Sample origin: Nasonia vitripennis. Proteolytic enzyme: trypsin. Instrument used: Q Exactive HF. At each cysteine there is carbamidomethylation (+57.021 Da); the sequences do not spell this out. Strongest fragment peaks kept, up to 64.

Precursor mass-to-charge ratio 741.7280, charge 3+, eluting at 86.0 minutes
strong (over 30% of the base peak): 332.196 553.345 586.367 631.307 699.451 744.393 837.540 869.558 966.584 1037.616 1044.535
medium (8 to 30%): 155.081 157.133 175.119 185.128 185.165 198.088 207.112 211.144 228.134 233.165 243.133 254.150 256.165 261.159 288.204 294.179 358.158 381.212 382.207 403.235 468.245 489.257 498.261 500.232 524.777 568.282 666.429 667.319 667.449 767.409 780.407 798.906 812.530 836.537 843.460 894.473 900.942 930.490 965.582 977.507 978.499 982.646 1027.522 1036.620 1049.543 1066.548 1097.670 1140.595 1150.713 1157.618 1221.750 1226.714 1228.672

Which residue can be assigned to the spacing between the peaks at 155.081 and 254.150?
The gap amounts to 99.069; the matching residue is valine (V) at residue mass 99.068.

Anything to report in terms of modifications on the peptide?
Negative.

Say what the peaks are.
- 294.18: y2 +FK
- 381.21: y3 +S
- 468.25: y4 +S
- 631.31: y5 +Y
- 744.39: y6 +L
- 843.46: y7 +V
- 930.49: y8 +S
- 1044.54: y9 +N
- 1157.62: y10 +I
- 155.08: b2 +GP
- 254.15: b3 +V
- 382.21: b4 +Q
- 894.47: b9
- 1066.55: b11 +TA
- 1140.60: y10-NH3
- 977.51: b10-H2O
- 978.50: b10-NH3

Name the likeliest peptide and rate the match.
1) GPVQGEVLNTAINSVLYSSFK: very strong
Likely also present: IFALAEGILPPIAR [z=2] - y1 175.12, b2 261.16, b3 332.20, y5 553.35, y6 666.43, y8 836.54, y9 965.58, y10 1036.62